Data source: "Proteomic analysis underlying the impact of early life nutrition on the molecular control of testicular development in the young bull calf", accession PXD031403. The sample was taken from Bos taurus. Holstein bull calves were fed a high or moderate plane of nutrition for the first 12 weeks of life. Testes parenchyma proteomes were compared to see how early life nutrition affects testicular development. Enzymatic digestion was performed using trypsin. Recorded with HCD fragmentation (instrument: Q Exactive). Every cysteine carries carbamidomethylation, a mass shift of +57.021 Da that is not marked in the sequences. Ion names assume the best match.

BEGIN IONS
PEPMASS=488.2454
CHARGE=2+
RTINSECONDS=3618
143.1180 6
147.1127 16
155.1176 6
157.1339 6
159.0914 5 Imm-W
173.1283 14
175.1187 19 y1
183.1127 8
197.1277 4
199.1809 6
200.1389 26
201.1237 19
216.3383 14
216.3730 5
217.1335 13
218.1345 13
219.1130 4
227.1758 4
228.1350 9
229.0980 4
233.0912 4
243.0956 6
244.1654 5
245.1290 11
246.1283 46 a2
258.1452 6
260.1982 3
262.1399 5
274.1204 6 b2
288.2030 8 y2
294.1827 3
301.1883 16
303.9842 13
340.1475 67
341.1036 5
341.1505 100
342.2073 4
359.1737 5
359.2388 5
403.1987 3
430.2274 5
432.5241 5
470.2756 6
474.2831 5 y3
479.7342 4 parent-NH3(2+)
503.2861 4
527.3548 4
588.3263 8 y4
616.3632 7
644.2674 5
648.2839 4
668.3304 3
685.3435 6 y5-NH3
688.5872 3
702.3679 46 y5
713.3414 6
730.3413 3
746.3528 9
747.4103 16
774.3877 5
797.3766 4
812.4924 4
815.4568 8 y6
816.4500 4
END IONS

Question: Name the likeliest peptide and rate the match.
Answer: CLNNWLR (99%)
Apparently also in the isolation window: NLMIDIQK, 2+, precursor 487.77. Ions: y1 at 147.11, b2 at 228.14, b3 at 359.17, y4 at 503.29, y5 at 616.36, y6 at 747.41